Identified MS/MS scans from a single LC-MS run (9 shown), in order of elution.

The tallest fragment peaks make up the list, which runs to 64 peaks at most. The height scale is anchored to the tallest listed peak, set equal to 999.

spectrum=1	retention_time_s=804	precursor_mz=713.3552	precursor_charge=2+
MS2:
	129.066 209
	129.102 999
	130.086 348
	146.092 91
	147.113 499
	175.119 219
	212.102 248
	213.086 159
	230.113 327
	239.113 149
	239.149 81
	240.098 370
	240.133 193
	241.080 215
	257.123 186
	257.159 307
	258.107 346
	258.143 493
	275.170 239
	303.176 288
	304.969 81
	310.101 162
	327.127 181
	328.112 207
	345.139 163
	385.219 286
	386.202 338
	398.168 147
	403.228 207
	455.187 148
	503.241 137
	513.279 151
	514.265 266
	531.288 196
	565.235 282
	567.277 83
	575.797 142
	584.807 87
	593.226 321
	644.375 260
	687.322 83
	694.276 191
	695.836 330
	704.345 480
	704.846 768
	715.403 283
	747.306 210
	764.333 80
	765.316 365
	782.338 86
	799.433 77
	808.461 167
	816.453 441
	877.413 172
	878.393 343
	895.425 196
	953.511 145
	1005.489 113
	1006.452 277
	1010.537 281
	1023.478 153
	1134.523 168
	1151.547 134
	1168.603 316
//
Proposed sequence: QESAGHTALQQQK, probability 99%
Share of listed intensity explained: 83%; Bonds covered: 11 of 12; Measured neutral mass: 1424.696 Da
Labelled peaks:
129.102,y1-H2O+
704.846,precursor-NH3++
147.113,y1+
258.143,y2-NH3+
704.345,precursor-H2O++
816.453,y7+
240.098,b2-H2O+
765.316,b8-NH3+
130.086,y1-NH3+
258.107,b2+
878.393,b9-NH3+
386.202,y3-NH3+
230.113,a2+
593.226,b6-NH3+
1168.603,y11+
257.159,y2-H2O+
385.219,y3-H2O+
715.403,y6+
1010.537,y9+
1006.452,b10-NH3+
514.265,y4-NH3+
644.375,y5+
275.170,y2+
241.080,b2-NH3+
129.066,int. AG
403.228,y3+
328.112,b3-NH3+
531.288,y4+
895.425,b9+
694.276,b7-NH3+
257.123,int. QQ
327.127,b3-H2O+
877.413,b9-H2O+
1134.523,b11-NH3+
345.139,b3+
1023.478,b10+
513.279,y4-H2O+
239.113,int. HT
455.187,b5-H2O+
398.168,b4-H2O+
953.511,y8+
575.797,y11-H2O++
503.241,b10-H2O++
1151.547,b11+
584.807,y11++
782.338,b8+
567.277,b11-H2O++
764.333,b8-H2O+
799.433,y7-NH3+

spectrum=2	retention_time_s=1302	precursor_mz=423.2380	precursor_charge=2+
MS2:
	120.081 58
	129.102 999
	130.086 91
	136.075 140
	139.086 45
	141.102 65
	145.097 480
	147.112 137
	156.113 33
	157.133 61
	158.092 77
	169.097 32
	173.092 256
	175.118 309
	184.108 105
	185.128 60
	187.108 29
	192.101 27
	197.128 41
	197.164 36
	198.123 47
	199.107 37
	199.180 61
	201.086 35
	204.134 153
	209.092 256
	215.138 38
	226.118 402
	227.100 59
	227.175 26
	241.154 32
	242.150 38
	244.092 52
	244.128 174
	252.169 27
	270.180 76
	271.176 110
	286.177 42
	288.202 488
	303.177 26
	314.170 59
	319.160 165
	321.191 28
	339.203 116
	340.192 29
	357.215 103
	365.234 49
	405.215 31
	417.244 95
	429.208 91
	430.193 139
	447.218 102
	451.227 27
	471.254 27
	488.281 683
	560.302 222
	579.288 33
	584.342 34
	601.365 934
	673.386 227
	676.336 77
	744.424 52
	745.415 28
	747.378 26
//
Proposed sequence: TALLQDGK, probability 99%
Share of listed intensity explained: 37%; Bonds covered: 7 of 7; Measured neutral mass: 844.461 Da
Labelled peaks:
129.102,y1-H2O+
145.097,a2+
173.092,b2+
673.386,y6+
560.302,y5+
319.160,y3+
204.134,y2+
430.193,y4-NH3+
147.112,y1+
447.218,y4+
130.086,y1-NH3+
429.208,y4-H2O+
744.424,y7+
286.177,b3+
187.108,y2-NH3+

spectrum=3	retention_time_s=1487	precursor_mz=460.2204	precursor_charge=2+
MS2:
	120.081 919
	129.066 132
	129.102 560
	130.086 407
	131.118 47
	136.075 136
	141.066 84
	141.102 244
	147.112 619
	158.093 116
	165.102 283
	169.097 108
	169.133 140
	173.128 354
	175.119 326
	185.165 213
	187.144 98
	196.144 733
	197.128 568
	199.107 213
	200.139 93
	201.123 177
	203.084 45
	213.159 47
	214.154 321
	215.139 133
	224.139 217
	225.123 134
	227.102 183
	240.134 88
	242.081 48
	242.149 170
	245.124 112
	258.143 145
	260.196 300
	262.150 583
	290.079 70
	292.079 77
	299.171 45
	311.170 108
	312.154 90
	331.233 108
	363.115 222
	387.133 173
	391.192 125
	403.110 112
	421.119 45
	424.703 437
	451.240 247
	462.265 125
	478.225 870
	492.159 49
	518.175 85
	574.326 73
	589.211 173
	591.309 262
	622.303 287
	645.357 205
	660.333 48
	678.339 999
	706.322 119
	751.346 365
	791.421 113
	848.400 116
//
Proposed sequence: APEC(+57.02)MALK, probability 99%
Share of listed intensity explained: 30%; Bonds covered: 6 of 7; Measured neutral mass: 918.426 Da
Labelled peaks:
147.112,y1+
129.102,y1-H2O+
424.703,y7++
130.086,y1-NH3+
751.346,y6+
260.196,y2+
622.303,y5+
141.102,a2+
363.115,int. C(+57.02)MA
387.133,int. PEC(+57.02)
589.211,b5+
848.400,y7+
403.110,int. EC(+57.02)M-H2O
169.097,b2+
331.233,y3+
518.175,int. PEC(+57.02)M
492.159,int. EC(+57.02)MA
421.119,int. EC(+57.02)M

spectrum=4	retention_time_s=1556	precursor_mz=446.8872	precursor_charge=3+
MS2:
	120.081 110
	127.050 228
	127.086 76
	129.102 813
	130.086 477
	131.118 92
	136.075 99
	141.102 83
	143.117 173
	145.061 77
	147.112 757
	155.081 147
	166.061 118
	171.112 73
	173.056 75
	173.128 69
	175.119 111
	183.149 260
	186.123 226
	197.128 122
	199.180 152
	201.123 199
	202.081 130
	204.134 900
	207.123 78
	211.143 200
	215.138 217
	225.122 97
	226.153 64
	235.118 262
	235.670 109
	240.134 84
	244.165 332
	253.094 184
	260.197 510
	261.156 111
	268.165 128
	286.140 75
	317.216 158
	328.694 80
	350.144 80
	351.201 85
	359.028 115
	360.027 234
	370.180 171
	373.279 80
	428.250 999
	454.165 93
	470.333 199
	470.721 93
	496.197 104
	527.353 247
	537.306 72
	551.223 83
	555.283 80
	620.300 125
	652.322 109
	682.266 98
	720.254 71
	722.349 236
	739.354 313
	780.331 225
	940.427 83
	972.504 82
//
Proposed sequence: GDILSNPC(+57.02)HTPK, probability 85%; else something else, probability 15%
Share of listed intensity explained: 27%; Bonds covered: 6 of 11; Measured neutral mass: 1337.640 Da
Labelled peaks:
129.102,y1-H2O+
147.112,y1+
130.086,y1-NH3+
244.165,y2+
739.354,y6+
370.180,y6++
470.721,y8++
940.427,y8+
145.061,a2+
286.140,b3+
173.056,b2+
226.153,y2-H2O+

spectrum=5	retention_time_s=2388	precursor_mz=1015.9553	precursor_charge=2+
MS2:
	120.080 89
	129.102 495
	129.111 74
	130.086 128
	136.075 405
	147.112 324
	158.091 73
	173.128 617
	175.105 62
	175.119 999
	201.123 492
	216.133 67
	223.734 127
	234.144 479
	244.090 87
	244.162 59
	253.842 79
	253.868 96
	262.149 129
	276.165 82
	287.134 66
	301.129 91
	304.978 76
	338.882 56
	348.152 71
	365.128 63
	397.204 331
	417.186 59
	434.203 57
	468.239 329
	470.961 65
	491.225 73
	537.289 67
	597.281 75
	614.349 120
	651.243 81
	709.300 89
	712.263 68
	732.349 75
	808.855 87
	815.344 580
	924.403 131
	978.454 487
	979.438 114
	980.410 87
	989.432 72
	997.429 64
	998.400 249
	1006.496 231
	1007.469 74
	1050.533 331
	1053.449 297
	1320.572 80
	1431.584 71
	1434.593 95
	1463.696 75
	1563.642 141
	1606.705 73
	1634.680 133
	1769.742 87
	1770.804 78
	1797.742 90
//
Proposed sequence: TVVDEYRDPNMNEAYSK, probability 99%
Share of listed intensity explained: 52%; Bonds covered: 9 of 16; Measured neutral mass: 2029.896 Da
Labelled peaks:
173.128,a2+
129.102,y1-H2O+
201.123,b2+
978.454,b8+
234.144,y2+
136.075,Imm-Y
397.204,y3+
468.239,y4+
147.112,y1+
1053.449,y9+
1563.642,b13+
1634.680,b14+
130.086,y1-NH3+
1434.593,b12+
1797.742,b15+
709.300,b12-NH3++
244.090,int. NE
808.855,y13++
1320.572,b11+
597.281,y5+
129.111,Imm-R
1606.705,a14+
216.133,y2-H2O+

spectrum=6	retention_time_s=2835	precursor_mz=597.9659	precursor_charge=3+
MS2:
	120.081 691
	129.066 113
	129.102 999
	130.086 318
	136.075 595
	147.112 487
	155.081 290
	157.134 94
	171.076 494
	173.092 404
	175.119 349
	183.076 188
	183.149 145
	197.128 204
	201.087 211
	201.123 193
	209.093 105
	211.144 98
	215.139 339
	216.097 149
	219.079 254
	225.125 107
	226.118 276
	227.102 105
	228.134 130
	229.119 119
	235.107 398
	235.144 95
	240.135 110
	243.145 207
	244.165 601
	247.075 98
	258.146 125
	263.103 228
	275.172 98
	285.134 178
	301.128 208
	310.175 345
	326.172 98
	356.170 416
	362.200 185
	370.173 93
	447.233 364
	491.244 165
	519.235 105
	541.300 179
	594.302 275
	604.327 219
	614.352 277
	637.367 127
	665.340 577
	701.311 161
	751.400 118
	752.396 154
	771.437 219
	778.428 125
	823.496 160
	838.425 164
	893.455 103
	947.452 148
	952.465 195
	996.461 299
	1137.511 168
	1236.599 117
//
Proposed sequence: EAINKVDEDIAFHYK, probability 99%
Share of listed intensity explained: 46%; Bonds covered: 10 of 14; Measured neutral mass: 1790.876 Da
Labelled peaks:
129.102,y1-H2O+
120.081,Imm-F
136.075,Imm-Y
665.340,y5+
147.112,y1+
356.170,int. AFH
173.092,a2+
447.233,y3+
310.175,y2+
130.086,y1-NH3+
996.461,b9-H2O+
594.302,y4+
201.087,b2+
183.076,b2-H2O+
1137.511,y9+
752.396,b7-H2O+
637.367,b6-H2O+
778.428,y6+
1236.599,y10+
519.235,int. AFHY
893.455,y7+

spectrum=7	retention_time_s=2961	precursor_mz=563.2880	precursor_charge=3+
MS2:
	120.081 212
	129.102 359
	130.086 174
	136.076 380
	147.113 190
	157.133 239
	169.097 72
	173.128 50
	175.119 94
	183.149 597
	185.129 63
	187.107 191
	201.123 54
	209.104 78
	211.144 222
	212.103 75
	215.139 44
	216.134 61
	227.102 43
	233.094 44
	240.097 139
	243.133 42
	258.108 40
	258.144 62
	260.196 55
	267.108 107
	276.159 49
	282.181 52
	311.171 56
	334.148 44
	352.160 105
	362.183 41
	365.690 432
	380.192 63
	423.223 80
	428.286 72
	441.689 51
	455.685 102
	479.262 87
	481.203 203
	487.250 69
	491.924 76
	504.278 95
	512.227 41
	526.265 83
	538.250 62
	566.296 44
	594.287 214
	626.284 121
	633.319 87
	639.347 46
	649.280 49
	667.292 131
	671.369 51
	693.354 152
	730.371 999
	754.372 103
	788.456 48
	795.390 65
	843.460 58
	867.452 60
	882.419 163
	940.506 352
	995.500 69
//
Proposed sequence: DVHELVLSKEDFEK, probability 99%
Share of listed intensity explained: 36%; Bonds covered: 11 of 13; Measured neutral mass: 1686.842 Da
Labelled peaks:
129.102,y1-H2O+
594.287,b5+
120.081,Imm-F
481.203,b4+
187.107,a2+
147.113,y1+
130.086,y1-NH3+
882.419,y7+
693.354,b6+
667.292,y5+
352.160,b3+
479.262,int. VHEL
633.319,b11++
423.223,y3+
491.924,y12+++
428.286,int. VLSK
995.500,y8+
795.390,y6+
380.192,int. HEL
258.144,y2-H2O+
538.250,y4+
649.280,y5-H2O+
566.296,a5+
334.148,y5++
362.183,int. HEL-H2O

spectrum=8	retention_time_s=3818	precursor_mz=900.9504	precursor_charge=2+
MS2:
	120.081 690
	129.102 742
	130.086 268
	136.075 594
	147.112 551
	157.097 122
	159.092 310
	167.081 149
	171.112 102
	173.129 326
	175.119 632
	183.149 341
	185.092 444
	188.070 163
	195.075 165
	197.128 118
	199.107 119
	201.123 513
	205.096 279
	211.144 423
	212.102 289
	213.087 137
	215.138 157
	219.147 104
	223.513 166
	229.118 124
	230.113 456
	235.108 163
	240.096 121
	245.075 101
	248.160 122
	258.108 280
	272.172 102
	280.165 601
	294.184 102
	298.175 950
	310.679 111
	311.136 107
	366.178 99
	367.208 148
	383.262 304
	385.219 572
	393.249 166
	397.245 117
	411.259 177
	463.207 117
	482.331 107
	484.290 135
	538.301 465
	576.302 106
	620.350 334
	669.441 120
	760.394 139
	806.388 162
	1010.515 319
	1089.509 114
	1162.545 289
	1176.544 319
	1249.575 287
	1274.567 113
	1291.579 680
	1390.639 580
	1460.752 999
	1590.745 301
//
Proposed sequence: LPSIVDSDVDFEVHTK, probability 99%
Share of listed intensity explained: 47%; Bonds covered: 11 of 15; Measured neutral mass: 1799.886 Da
Labelled peaks:
298.175,b3+
129.102,y1-H2O+
120.081,Imm-F
1291.579,y11+
280.165,b3-H2O+
1390.639,y12+
385.219,y3+
147.112,y1+
211.144,b2+
183.149,a2+
1176.544,y10+
383.262,a4+
1590.745,y14+
130.086,y1-NH3+
411.259,b4+
393.249,b4-H2O+
367.208,y3-H2O+
760.394,y6+
484.290,y4+
248.160,y2+
397.245,int. PSIV
1089.509,y9+
1274.567,y11-NH3+
366.178,int. EVH

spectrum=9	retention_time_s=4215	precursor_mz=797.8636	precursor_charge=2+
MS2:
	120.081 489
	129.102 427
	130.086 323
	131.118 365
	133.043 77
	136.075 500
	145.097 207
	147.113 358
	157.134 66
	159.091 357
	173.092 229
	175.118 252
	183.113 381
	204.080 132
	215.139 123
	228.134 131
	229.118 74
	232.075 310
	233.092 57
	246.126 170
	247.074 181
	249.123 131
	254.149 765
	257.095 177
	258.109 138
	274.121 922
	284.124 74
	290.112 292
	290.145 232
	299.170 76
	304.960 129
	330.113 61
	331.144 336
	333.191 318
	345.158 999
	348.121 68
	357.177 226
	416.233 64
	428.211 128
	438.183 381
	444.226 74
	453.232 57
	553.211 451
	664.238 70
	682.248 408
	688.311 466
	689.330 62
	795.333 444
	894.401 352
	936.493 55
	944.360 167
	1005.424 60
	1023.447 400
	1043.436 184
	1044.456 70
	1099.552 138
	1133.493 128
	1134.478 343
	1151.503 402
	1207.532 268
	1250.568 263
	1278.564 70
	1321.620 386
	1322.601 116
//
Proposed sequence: IC(+57.02)AVQEVIEDC(+57.02)MK, probability 99%
Share of listed intensity explained: 56%; Bonds covered: 10 of 12; Measured neutral mass: 1593.713 Da
Labelled peaks:
345.158,b3+
274.121,b2+
553.211,y4+
795.333,y6+
129.102,y1-H2O+
682.248,y5+
1151.503,y9+
1023.447,y8+
1321.620,y11+
438.183,y3+
147.113,y1+
894.401,y7+
1134.478,y9-NH3+
331.144,int. C(+57.02)AV
130.086,y1-NH3+
232.075,int. C(+57.02)A
1250.568,y10+
357.177,int. VQE
246.126,a2+
258.109,int. QE
204.080,int. C(+57.02)A-CO
228.134,int. VQ
428.211,int. AVQE
1133.493,y9-H2O+
133.043,Imm-C(cam)
299.170,int. AVQ
444.226,b4+
229.118,int. EV
664.238,y5-H2O+
416.233,a4+

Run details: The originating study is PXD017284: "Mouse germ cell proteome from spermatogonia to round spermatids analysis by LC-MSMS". The sample was sourced from Mus musculus. The sample: material: male germ cells; time: round spermatids; fraction: fraction 1. The proteins were cleaved with trypsin. Instrument = Q Exactive HF; fragmentation = HCD.